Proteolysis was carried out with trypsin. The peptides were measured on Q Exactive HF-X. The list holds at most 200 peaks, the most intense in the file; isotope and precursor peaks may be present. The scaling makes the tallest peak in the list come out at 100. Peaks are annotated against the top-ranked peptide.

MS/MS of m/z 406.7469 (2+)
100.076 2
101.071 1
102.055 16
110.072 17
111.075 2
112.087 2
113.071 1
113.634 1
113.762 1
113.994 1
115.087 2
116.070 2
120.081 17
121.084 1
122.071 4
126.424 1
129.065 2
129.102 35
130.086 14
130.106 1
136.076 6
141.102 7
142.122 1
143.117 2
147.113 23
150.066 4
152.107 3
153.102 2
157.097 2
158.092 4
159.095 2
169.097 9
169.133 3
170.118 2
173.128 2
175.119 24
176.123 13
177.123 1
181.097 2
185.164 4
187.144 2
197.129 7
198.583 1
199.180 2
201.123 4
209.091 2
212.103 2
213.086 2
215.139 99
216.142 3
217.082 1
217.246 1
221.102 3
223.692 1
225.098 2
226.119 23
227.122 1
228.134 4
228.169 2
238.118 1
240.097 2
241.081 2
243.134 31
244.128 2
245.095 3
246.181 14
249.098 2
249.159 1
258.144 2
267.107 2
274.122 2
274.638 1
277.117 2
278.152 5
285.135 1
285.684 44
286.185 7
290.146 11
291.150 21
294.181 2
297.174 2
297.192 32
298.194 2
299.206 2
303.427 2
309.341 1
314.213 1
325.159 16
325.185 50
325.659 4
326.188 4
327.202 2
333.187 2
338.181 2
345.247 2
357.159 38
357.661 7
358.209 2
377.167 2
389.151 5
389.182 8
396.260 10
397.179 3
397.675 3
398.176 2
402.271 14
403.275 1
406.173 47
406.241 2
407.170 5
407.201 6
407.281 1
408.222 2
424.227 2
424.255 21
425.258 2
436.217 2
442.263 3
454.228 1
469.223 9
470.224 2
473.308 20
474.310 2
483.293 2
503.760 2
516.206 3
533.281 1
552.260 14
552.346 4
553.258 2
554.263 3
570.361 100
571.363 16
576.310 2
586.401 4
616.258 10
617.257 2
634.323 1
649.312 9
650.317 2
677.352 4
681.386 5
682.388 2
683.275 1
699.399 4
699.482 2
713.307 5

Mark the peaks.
[(147.113, "y1+ +K"), (246.181, "y2+ +V"), (345.247, "y3+ +V"), (402.271, "y4+ +G"), (473.308, "y5+ +A"), (570.361, "y6+ +P"), (285.684, "y6++"), (699.399, "y7+ +E"), (243.134, "b2+ +LE"), (129.102, "y1-H2O+"), (130.086, "y1-NH3+"), (228.169, "y2-H2O+"), (681.386, "y7-H2O+"), (215.139, "a2+"), (226.119, "int. PAG"), (228.134, "int. AGV"), (325.185, "int. PAGV"), (327.202, "int. AGVV"), (424.255, "int. PAGVV"), (102.055, "imm E"), (130.106, "y1-H2O+ M+1"), (216.142, "a2+ M+1"), (227.122, "int. PAG M+1"), (286.185, "y6++ M+1"), (326.188, "int. PAGV M+1"), (403.275, "y4+ M+1"), (425.258, "int. PAGVV M+1"), (474.310, "y5+ M+1"), (571.363, "y6+ M+1"), (682.388, "y7-H2O+ M+1")]

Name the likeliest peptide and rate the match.
LEPAGVVK [firm]

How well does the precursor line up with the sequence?
m/z (calc) = 406.7475; error = -1.4 ppm.